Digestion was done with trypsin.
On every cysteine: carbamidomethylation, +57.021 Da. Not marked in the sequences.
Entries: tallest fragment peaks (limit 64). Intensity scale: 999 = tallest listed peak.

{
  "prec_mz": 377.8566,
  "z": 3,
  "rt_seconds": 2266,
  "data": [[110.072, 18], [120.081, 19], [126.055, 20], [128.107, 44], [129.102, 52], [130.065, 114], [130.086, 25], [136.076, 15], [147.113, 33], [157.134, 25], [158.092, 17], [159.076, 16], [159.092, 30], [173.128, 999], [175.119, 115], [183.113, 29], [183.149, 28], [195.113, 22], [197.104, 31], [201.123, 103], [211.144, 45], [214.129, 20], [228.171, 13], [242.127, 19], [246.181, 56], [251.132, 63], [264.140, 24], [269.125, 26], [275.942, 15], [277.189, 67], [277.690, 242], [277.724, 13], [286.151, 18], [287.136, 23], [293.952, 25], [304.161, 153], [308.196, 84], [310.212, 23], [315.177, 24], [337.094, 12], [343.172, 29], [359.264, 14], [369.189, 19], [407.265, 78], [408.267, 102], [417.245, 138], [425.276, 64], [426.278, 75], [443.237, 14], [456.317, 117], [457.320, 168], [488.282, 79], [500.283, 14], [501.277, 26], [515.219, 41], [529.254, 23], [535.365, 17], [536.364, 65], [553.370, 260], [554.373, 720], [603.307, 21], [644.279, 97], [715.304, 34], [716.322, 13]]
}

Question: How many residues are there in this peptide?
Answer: Residues: 9.

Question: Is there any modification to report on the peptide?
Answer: No.

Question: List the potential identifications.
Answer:
1. GREWDALER	99%

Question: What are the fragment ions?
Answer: 158.09 (y1-NH3) | 159.09 (immonium W) | 175.12 (y1) | 197.10 (b2-NH3) | 214.13 (b2) | 286.15 (y2-H2O) | 287.14 (y2-NH3) | 304.16 (y2) | 315.18 (a3) | 343.17 (b3) | 417.25 (y3) | 488.28 (y4) | 529.25 (b4) | 603.31 (y5) | 644.28 (b5)

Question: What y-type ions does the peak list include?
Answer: y1, y2, y3, y4 and y5.

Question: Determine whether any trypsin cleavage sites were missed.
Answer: 1 skipped, after R2.

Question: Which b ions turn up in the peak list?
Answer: b2, b3, b4 and b5.